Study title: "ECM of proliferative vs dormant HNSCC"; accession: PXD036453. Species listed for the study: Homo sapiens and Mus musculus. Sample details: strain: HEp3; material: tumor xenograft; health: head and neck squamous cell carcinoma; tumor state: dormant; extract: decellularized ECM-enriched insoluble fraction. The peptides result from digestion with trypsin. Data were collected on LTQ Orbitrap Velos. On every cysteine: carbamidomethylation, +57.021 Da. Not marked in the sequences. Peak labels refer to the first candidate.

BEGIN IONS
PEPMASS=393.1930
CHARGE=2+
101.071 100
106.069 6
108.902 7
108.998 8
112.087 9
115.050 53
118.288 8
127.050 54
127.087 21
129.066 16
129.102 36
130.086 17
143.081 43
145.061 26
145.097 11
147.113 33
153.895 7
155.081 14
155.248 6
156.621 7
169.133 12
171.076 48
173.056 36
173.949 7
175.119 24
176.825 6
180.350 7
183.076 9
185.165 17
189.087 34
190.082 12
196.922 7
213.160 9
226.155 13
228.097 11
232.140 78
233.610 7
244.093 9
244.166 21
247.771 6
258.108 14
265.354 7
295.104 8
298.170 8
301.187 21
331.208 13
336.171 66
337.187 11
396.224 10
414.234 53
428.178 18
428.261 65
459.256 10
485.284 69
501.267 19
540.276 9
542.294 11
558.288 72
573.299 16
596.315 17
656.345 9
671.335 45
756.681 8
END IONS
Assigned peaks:
m/z 115.050: b2
m/z 129.102: y1-H2O
m/z 130.086: y1-NH3
m/z 147.113: y1
m/z 226.155: y2-H2O
m/z 228.097: b3
m/z 244.166: y2
m/z 258.108: internal P(+15.99)GS
m/z 301.187: y3
m/z 336.171: y7++
m/z 396.224: y4-H2O
m/z 414.234: y4
m/z 428.178: internal P(+15.99)GSP(+15.99)G
m/z 501.267: y5
m/z 540.276: y6-H2O
m/z 558.288: y6
m/z 671.335: y7
Proposed sequence: GGP(+15.99)GSP(+15.99)GPK
Est. probability: 0.90
Next best: none found
Modified residues: oxidation on P3 and oxidation on P6
Molecular formula: C32H52N10O13
Calculated mass: 784.3715 Da
Bond coverage: 7 of 8
From protein: Collagen alpha-1(III) chain (Col3a1, P08121)
Location: 731-739
Species: Mus musculus
Precursor neutral mass: 784.371 Da